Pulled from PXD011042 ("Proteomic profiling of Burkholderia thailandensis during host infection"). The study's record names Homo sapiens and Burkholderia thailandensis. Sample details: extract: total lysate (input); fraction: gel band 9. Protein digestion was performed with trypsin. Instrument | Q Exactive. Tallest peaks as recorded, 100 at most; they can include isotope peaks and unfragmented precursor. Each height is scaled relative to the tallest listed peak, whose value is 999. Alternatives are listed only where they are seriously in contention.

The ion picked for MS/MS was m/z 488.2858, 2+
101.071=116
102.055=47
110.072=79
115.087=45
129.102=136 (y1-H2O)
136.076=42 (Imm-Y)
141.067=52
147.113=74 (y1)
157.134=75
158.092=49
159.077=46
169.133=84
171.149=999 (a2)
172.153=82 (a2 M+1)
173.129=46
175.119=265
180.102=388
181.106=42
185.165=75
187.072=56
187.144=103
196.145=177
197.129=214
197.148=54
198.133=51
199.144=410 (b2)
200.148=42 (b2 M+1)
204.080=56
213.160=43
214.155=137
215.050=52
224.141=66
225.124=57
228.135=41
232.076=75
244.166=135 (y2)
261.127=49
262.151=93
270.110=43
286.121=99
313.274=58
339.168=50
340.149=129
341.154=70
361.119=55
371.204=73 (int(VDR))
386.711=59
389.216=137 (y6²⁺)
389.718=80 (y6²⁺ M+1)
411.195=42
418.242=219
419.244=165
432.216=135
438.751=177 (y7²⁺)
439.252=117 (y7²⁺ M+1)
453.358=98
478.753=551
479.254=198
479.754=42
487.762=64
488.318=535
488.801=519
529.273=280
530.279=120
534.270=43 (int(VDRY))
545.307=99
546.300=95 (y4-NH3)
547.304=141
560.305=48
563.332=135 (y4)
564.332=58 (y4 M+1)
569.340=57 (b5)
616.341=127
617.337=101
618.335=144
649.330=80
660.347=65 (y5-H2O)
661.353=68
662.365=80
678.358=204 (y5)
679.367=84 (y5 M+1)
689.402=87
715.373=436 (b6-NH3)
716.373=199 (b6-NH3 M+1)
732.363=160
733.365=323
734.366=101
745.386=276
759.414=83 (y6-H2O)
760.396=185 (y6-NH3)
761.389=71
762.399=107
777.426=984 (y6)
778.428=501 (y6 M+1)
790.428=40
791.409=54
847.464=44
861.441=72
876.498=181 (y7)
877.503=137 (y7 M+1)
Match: VVVDRYPK
ID confidence: very strong
Mods: none | Elemental formula: C45H74N12O12 | Error: +2.2 ppm | Bonds covered: 7 of 7 | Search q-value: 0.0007 | From protein: Outer membrane protein assembly factor BamD (yfiO, A0AAW9D3B1) | Taxon: Burkholderia thailandensis